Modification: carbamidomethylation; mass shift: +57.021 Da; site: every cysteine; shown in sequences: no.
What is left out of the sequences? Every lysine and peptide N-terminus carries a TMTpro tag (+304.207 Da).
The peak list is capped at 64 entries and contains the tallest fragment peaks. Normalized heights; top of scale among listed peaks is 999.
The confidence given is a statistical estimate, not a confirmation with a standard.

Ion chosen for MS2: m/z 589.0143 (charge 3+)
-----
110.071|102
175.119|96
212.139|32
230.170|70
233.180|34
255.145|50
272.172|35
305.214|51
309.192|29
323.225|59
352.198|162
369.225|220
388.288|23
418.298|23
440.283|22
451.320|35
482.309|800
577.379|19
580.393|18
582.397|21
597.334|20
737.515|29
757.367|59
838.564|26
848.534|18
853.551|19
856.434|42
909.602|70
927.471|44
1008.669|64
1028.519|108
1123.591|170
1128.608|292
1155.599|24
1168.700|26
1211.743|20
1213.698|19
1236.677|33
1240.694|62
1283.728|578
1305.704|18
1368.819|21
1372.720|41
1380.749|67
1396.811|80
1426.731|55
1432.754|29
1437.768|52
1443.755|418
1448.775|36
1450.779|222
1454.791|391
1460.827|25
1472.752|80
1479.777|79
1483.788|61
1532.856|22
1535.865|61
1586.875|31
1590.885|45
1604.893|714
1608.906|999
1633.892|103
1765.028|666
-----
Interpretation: KTAVCDIPPR
Probability correct: 99%
Mods: only the fixed ones
Monoisotopic mass: 1764.0213 Da
Error: -0.1 ppm
Matched intensity: 41%
Backbone bonds with an ion: 9 of 9
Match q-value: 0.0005
Measured neutral mass: 1764.021 Da
Cleavage: one end was not made by the enzyme
Order not fixed by the main ion series: none
Annotated peaks:
- 175.12: y1
- 272.17: y2
- 369.23: y3
- 482.31: y4
- 597.33: y5
- 757.37: y6
- 856.43: y7
- 927.47: y8
- 1028.52: y9
- 737.52: b1
- 838.56: b2
- 909.60: b3
- 1008.67: b4
- 1168.70: b5
- 1283.73: b6
- 1396.81: b7
- 255.15: y2-NH3
- 352.20: y3-NH3
- 1368.82: a7
- 1765.03: prec
- 305.21: intact tag

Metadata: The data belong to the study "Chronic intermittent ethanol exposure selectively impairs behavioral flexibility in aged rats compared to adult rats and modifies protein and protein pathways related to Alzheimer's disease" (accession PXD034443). organism=Rattus norvegicus. Sample conditions: material: hippocampus; time: young adult (8 weeks old at start); tmt mix: ethanol gavage and water gavage rats; fraction: 9. The digesting enzyme was trypsin. The experiment used Q Exactive HF as its mass spectrometer.